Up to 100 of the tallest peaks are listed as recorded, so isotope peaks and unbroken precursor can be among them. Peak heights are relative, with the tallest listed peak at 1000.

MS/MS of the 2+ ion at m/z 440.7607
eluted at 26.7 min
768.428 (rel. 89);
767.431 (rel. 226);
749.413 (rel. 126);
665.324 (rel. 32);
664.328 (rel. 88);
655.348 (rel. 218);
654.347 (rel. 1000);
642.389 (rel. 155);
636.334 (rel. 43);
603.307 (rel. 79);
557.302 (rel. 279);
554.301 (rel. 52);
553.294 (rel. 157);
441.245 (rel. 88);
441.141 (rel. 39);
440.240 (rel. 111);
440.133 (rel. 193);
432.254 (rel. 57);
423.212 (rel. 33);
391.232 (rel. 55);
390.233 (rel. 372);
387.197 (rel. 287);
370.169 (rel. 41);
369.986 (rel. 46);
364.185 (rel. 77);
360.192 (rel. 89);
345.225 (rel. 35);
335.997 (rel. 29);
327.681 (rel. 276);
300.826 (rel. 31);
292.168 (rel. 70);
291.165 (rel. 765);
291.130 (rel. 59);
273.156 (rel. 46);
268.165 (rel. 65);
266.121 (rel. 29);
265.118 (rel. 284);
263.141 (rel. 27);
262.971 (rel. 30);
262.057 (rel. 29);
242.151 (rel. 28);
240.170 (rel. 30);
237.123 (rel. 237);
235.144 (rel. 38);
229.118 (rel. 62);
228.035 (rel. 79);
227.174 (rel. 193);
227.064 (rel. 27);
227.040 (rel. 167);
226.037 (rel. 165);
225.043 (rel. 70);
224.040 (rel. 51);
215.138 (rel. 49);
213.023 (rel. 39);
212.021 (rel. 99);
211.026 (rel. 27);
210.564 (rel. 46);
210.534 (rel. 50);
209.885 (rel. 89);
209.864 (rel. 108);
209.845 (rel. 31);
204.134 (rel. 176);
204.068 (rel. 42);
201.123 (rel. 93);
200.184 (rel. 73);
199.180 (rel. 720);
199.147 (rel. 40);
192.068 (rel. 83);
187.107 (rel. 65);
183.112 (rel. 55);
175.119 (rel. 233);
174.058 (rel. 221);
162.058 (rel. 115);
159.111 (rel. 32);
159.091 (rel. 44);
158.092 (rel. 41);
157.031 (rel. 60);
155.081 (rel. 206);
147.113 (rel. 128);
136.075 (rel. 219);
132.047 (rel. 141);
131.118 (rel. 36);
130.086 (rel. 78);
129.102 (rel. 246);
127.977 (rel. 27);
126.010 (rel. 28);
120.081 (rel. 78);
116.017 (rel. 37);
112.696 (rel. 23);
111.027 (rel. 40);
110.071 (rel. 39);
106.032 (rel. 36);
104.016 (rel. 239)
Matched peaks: 147.11 (y1 +K), 204.13 (y2 +G), 291.17 (y3 +S), 390.23 (y4 +V), 553.29 (y5 +Y), 654.35 (y6 +T), 327.68 (y6^2), 767.43 (y7 +L), 227.17 (b2 +IL), 129.10 (y1-H2O), 130.09 (y1-NH3), 187.11 (y2-NH3), 273.16 (y3-H2O), 636.33 (y6-H2O), 749.41 (y7-H2O), 199.18 (a2), 215.14 (internal LT), 237.12 (internal TY-CO), 265.12 (internal TY), 364.19 (internal TYV), 136.08 (Y immonium), 200.18 (a2 M+1), 266.12 (internal TY M+1), 292.17 (y3 M+1), 554.30 (y5 M+1), 655.35 (y6 M+1), 768.43 (y7 M+1)
Call: ILTYVSGK (near certain)
Modified residues: none | Chemical formula: C41H69N9O12 | Theoretical neutral mass: 879.5066 Da | Error: +0.3 ppm | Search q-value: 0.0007

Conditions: Protease: trypsin. The measurements were made on Q Exactive HF.